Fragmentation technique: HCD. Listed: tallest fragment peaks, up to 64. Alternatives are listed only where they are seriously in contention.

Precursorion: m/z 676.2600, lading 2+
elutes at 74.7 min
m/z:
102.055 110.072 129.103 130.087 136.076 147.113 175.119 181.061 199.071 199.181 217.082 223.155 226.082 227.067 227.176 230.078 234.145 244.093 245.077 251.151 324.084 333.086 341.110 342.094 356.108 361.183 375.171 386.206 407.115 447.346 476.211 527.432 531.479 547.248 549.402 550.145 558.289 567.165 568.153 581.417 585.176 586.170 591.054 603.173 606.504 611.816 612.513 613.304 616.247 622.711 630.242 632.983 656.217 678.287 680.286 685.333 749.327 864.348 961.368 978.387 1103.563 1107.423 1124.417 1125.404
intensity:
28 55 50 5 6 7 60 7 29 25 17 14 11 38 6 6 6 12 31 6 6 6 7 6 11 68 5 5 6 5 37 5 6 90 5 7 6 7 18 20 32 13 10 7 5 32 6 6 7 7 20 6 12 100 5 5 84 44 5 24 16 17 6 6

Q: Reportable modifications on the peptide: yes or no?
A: No, none to report.

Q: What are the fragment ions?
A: 175.119 -> y1 +R; 361.183 -> y3 +AD; 476.211 -> y4 +D; 547.248 -> y5 +A; 678.287 -> y6 +M; 749.327 -> y7 +A; 375.171 -> y7^2; 864.348 -> y8 +D; 978.387 -> y9 +N; 245.077 -> b2 +ED; 961.368 -> y9-NH3; 227.067 -> b2-H2O; 356.108 -> b3-H2O; 585.176 -> b5-H2O; 586.170 -> b5-NH3; 656.217 -> b6-H2O; 102.055 -> a1; 217.082 -> a2; 226.082 -> int EN-H2O; 230.078 -> int ND; 244.093 -> int EN

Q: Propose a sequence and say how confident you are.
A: EDENDAMADADR (0.99)

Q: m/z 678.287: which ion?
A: The peak at m/z 678.287 comes from y6, that is, the last 6 residues (MADADR), charge 1+.

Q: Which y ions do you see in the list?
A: y1, y3, y4, y5, y6, y7, y8 and y9.